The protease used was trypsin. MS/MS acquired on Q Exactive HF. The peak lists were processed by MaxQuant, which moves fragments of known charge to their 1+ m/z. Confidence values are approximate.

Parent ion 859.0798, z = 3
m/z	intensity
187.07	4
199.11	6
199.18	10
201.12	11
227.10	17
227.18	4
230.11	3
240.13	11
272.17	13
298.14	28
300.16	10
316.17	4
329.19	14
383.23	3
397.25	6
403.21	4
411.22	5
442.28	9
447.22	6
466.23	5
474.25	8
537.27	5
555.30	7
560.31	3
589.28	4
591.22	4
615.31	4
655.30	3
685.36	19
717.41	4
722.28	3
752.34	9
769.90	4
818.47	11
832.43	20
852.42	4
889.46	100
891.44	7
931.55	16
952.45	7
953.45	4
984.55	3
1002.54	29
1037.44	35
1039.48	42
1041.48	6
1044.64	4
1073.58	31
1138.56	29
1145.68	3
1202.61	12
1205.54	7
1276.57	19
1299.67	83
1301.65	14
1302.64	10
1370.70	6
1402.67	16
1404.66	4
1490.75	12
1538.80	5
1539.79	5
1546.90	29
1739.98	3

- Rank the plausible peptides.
  GELFC(cam)DPAFPAAPEALGFNELGPR
Estimated confidence: 99%

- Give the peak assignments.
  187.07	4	b2
199.11	6	internal PE-CO
199.18	10	unassigned
201.12	11	unassigned
227.10	17	internal PE
227.18	4	unassigned
230.11	3	unassigned
240.13	11	internal PAA
272.17	13	y2
298.14	28	internal APE
300.16	10	b3
316.17	4	internal PAF
329.19	14	y3
383.23	3	unassigned
397.25	6	unassigned
403.21	4	unassigned
411.22	5	internal PEAL
442.28	9	y4
447.22	6	b4
466.23	5	internal PAAPE
474.25	8	unassigned
537.27	5	unassigned
555.30	7	internal PAFPAA
560.31	3	unassigned
589.28	4	unassigned
591.22	4	unassigned
615.31	4	internal PEALGF
655.30	3	unassigned
685.36	19	y6
717.41	4	unassigned
722.28	3	b6
752.34	9	unassigned
769.90	4	y15++
818.47	11	unassigned
832.43	20	y7
852.42	4	unassigned
889.46	100	y8
891.44	7	unassigned
931.55	16	unassigned
952.45	7	unassigned
953.45	4	unassigned
984.55	3	unassigned
1002.54	29	y9
1037.44	35	b9
1039.48	42	unassigned
1041.48	6	unassigned
1044.64	4	unassigned
1073.58	31	y10
1138.56	29	y21++
1145.68	3	unassigned
1202.61	12	y11
1205.54	7	b11
1276.57	19	b12
1299.67	83	y12
1301.65	14	unassigned
1302.64	10	unassigned
1370.70	6	y13
1402.67	16	unassigned
1404.66	4	unassigned
1490.75	12	unassigned
1538.80	5	y15
1539.79	5	unassigned
1546.90	29	unassigned
1739.98	3	unassigned

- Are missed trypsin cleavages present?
  No.